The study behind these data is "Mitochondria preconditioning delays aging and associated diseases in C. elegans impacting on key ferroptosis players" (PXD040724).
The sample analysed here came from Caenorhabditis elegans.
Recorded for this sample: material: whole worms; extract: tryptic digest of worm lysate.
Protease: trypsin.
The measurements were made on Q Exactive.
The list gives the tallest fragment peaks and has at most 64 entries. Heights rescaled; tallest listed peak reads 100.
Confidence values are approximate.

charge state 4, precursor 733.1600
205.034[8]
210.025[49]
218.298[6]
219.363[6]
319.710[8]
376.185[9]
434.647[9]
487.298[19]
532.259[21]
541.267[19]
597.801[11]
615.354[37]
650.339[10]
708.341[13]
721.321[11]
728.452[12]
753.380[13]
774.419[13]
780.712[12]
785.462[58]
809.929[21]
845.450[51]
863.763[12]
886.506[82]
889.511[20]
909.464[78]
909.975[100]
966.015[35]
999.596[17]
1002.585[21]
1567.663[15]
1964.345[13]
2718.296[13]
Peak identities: 487.30 y4+, 615.35 y5+, 728.45 y6+, 753.38 b14++, 785.46 y7+, 809.93 b15++, 845.45 b16++, 886.51 y8+, 909.46 b17++, 966.02 b18++, 999.60 y9+
Candidates: {"AGIVAHLEDLRDQSLAQLITGLQAQIR": "strong, 90%"}
Mods: none
Precursor error: -1.2 ppm
Bonds covered: 10 of 26
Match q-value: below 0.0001
Protein match: Myosin-2 (myo-2, P12845)
Taxon: Caenorhabditis elegans